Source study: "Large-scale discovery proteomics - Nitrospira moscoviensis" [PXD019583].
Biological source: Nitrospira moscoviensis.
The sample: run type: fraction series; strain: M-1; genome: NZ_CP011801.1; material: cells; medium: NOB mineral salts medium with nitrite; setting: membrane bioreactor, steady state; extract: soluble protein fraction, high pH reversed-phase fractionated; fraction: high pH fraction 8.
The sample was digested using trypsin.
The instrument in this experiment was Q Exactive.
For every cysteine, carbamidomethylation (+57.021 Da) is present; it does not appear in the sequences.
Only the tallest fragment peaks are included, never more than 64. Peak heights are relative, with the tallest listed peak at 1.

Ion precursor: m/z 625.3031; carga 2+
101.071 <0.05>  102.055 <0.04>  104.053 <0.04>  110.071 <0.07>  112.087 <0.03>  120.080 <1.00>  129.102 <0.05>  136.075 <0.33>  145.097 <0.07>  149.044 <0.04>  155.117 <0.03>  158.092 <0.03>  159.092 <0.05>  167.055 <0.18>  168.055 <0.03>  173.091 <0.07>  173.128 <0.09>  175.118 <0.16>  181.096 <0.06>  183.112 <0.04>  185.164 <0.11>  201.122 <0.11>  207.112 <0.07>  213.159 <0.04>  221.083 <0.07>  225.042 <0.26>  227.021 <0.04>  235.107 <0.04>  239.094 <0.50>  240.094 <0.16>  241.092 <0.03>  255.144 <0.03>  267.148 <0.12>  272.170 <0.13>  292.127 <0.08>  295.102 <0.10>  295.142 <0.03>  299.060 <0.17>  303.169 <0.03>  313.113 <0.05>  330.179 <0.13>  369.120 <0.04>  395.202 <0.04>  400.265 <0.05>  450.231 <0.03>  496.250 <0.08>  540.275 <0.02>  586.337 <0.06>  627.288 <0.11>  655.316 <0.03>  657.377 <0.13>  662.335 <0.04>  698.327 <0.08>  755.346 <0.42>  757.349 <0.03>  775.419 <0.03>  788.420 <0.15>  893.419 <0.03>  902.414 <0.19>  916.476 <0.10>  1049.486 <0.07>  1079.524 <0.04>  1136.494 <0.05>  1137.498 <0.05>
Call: LSFFGAMTYGR (0.99)
Modifications: none
Theoretical neutral mass: 1248.5961 Da
Mass error: -3.6 ppm
Matched intensity: 48%
Species: Nitrospira moscoviensis
Measured neutral mass: 1248.592 Da
Order taken from the database: L1-S2, Y9-G10
Ion assignments:
104.05	Imm-M
112.09	Imm-R-NH3
120.08	Imm-F
136.08	Imm-Y
158.09	y1-NH3
173.13	a2
175.12	y1
183.11	b2-H2O
201.12	b2
207.11	int SF-CO
235.11	int SF
267.15	int FF-CO
295.14	int FF
330.18	b3-H2O
395.20	y3
496.25	y4
627.29	y5
698.33	y6
755.35	y7
902.41	y8
1049.49	y9